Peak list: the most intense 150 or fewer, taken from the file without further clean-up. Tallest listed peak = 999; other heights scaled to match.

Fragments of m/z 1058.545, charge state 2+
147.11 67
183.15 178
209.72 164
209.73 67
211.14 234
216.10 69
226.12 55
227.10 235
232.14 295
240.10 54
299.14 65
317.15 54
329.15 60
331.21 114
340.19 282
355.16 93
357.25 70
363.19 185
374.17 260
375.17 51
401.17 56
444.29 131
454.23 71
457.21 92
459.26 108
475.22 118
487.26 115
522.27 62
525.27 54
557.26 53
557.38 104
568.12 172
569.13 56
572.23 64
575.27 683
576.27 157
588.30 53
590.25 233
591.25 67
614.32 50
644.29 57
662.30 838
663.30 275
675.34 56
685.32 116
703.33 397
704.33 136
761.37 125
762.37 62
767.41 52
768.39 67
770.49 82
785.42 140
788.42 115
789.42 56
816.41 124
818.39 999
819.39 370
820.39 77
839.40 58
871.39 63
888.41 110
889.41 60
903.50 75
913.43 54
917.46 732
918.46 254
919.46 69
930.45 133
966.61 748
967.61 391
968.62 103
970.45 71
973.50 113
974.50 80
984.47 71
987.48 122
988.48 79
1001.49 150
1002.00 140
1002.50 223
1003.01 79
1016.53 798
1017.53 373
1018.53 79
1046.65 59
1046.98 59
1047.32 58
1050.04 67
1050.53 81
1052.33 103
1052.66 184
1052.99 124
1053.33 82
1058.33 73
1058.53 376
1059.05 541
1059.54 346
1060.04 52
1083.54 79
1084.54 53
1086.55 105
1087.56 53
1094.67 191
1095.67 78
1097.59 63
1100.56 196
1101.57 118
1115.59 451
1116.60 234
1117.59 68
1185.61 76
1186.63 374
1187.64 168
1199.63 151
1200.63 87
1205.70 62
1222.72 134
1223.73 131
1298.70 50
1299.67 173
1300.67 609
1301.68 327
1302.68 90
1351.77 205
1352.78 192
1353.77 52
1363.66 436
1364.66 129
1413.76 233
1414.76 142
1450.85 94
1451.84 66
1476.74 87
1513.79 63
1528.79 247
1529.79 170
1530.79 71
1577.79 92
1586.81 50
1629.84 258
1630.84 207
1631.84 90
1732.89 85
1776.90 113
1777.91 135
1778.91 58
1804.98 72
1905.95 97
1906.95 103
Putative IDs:
- LPEFTDLNAVVVGVSPDSEK | 99%
Mods: none
Elemental formula: C94H150N22O33
Calculated monoisotopic mass: 2115.0736 Da
Matched intensity: 61%
Protein: thioredoxin-dependent peroxiredoxin (bcp, P72697)
Organism: Synechocystis sp.
Neutral mass: 2115.075 Da
Residues whose order the peaks leave open: L1-P2, P16-D17, S18-E19
Explained peaks:
818.39  y8+
662.30  y6+
1016.53  y10+
917.46  y9+
575.27  y5+
1300.67  y13+
1115.59  y11+
703.33  b6+
1186.63  y12+
1017.53  y10+ M+1
819.39  y8+ M+1
1301.68  y13+ M+1
340.19  b3+
663.30  y6+ M+1
374.17  internal PEF
1629.84  y16+
918.46  y9+ M+1
1528.79  y15+
227.10  internal PE
1116.60  y11+ M+1
211.14  b2+
590.25  internal PEFTD
1413.76  y14+
1630.84  y16+ M+1
1100.56  b10+
363.19  y3+
183.15  a2+
1529.79  y15+ M+1
1187.64  y12+ M+1
576.27  y5+ M+1
1199.63  b11+
1001.49  b9+
1414.76  y14+ M+1
704.33  b6+ M+1
1777.91  y17+ M+1
930.45  b8+
761.37  y7+
816.41  b7+
475.22  internal PEFT
1101.57  b10+ M+1
685.32  b6-H2O+
788.42  a7+
487.26  b4+
973.50  a9+
1776.90  y17+
459.26  a4+
1906.95  y18+ M+1
1905.95  y18+
1302.68  y13+ M+2
1631.84  y16+ M+2
1200.63  b11+ M+1
1050.53  p-NH3++ M+1
974.50  a9+ M+1
1083.54  b10-NH3+
1018.53  y10+ M+2
820.39  y8+ M+2
984.47  b9-NH3+
1530.79  y15+ M+2
919.46  y9+ M+2
147.11  y1+
591.25  internal PEFTD M+1
1050.04  p-NH3++
1097.59  y11-H2O+
762.37  y7+ M+1
1778.91  y17+ M+2
644.29  y6-H2O+
675.34  a6+
789.42  a7+ M+1
913.43  b8-NH3+
557.26  y5-H2O+
1084.54  b10-NH3+ M+1
588.30  b5+
375.17  internal PEF M+1
1298.70  b12+

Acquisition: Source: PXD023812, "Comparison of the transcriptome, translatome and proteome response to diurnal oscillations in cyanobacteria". Sample from Synechocystis sp. PCC 6803 substr. GT-I. The sample: strain: PCC 6803 substrain GT-I; material: cells; medium: BG-11; setting: turbidostat photobioreactor, artificial day-night light regime, 7% CO2. The protease used was trypsin. Precursors were fragmented using HCD; instrument: Q Exactive HF.